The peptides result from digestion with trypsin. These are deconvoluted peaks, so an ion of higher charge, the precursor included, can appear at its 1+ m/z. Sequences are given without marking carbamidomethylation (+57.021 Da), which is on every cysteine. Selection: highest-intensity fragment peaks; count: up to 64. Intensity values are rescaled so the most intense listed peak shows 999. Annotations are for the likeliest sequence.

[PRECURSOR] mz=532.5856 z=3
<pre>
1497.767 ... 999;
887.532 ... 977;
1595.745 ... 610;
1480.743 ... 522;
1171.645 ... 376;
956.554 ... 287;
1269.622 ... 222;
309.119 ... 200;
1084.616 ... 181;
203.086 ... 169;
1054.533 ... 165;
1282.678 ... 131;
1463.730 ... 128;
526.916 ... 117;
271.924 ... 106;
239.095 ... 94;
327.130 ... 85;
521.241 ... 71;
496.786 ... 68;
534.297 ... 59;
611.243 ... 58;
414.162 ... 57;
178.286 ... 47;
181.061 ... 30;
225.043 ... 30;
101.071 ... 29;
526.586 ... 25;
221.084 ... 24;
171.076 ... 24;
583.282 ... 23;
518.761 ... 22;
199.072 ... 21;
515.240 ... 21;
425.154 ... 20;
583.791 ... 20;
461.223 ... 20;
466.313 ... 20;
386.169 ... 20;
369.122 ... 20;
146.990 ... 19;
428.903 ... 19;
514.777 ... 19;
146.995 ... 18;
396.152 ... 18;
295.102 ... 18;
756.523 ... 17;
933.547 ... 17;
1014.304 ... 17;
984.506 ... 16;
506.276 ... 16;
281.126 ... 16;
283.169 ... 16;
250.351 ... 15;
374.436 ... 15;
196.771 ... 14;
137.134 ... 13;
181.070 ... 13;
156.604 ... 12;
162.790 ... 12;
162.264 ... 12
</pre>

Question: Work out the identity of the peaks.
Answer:
  283.169 y4++
  887.532 y7
  1054.533 y8
  1269.622 y10
  199.072 b2
  327.130 b3
  414.162 b4
  956.554 y8-H3PO4
  518.761 y8-H2O++
  1084.616 y9-H3PO4
  583.282 y9-NH3++
  1171.645 y10-H3PO4
  181.061 b2-H2O
  309.119 b3-H2O
  396.152 b4-H2O
  611.243 b6-H3PO4
  171.076 a2
  386.169 a4
  526.586 precursor-H2O+++
  526.916 precursor-NH3+++
  1595.745 precursor
  101.071 Imm-Q

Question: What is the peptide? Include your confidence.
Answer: {"[-17.0265]-QSQSQS[+79.9663]PPKHRPR": 0.99}

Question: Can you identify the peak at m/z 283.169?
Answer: For m/z 283.169, the assignment is y4++: the last 4 residues (HRPR), charge 2+.

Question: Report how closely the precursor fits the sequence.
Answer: The m/z calculates to 532.5861, so the error is -1.0 ppm.

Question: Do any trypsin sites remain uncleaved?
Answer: 1 found, after K9.

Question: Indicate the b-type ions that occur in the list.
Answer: b2, b3 and b4.